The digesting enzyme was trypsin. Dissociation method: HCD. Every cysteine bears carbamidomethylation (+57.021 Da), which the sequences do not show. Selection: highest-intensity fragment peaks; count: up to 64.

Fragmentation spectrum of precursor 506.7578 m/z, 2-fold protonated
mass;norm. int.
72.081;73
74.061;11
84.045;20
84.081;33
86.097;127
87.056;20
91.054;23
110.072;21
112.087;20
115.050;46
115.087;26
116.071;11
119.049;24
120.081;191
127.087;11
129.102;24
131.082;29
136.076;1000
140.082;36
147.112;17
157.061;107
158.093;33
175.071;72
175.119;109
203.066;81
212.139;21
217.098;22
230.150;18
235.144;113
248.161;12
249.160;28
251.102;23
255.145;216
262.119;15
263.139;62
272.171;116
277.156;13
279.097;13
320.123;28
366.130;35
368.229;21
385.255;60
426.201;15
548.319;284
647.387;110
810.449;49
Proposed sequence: SDYVYLPR (prob. 0.99)
Modifications: none
Molecular formula: C47H69N11O14
Error: -1.5 ppm
Intensity explained: 78%
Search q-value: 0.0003
Precursor neutral mass: 1011.501 Da
Stretches of unproven order: S1-D2
Peak identities: 72.081 = imm V, 86.097 = imm L/I, 112.087 = imm R-NH3, 136.076 = imm Y, 158.093 = y1-NH3, 175.071 = a2, 175.119 = y1, 203.066 = b2, 235.144 = int(YV-CO), 249.160 = int(YL-CO), 251.102 = int(DY-CO), 255.145 = y2-NH3, 263.139 = int(YV), 272.171 = y2, 277.156 = int(YL), 279.097 = int(DY), 366.130 = b3, 368.229 = y3-NH3, 385.255 = y3, 426.201 = int(YVY), 548.319 = y4, 647.387 = y5, 810.449 = y6